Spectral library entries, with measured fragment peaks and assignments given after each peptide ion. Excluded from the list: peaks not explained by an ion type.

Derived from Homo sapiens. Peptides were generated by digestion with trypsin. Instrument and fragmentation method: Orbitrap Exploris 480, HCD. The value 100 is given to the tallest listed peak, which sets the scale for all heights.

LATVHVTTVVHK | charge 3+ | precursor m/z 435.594
(129.102, 38%) "y1-H2O"
(130.086, 15%) "y1-NH3"
(147.113, 27%) "y1"
(157.134, 46%) "a2"
(173.092, 6%) "int. AT"
(173.128, 25%) "int. TV-CO"
(183.113, 9%) "int. TV-H2O"
(185.128, 28%) "b2"
(201.124, 26%) "int. TV"
(209.140, 6%) "int. VH-CO"
(237.135, 13%) "int. VH"
(266.161, 8%) "y2-H2O"
(284.172, 22%) "y2"
(338.183, 18%) "int. TVH"
(409.220, 7%) "int. ATVH"
(429.590, 7%) "p-H2O+++"
(451.765, 11%) "y8-H2O++"
(460.769, 73%) "y8++"
(510.303, 16%) "y9++"
(522.304, 7%) "b5"
(560.828, 36%) "y10++"
(583.357, 12%) "y5"
(587.341, 30%) "y11-H2O++"
(596.346, 100%) "y11++"
(684.403, 28%) "y6"
(765.460, 7%) "y7-H2O"
(783.473, 28%) "y7"
(920.533, 14%) "y8"
Confidence: 99%